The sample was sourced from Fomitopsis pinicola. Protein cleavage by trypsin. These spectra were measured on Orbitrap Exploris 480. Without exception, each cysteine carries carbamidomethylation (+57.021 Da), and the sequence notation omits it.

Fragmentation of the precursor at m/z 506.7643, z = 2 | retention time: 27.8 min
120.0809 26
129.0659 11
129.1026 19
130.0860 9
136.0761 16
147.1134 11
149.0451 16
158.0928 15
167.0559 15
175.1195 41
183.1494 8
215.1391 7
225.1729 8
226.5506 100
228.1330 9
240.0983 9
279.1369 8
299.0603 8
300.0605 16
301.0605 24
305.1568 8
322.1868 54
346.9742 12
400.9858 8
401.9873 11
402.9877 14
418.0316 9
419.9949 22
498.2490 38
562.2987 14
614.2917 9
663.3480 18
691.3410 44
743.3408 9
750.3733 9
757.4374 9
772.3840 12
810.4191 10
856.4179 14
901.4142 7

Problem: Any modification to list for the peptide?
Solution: No, none.

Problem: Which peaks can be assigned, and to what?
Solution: imm F 120.0809; imm Y 136.0761; y1-NH3 158.0928; y1 175.1195; y2-NH3 305.1568; y2 322.1868; p-NH3²⁺ 498.2490; b4 562.2987; y4 614.2917; a5 663.3480; b5 691.3410; y5 743.3408; y6 856.4179

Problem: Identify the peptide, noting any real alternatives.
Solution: RLEYEFR [very strong]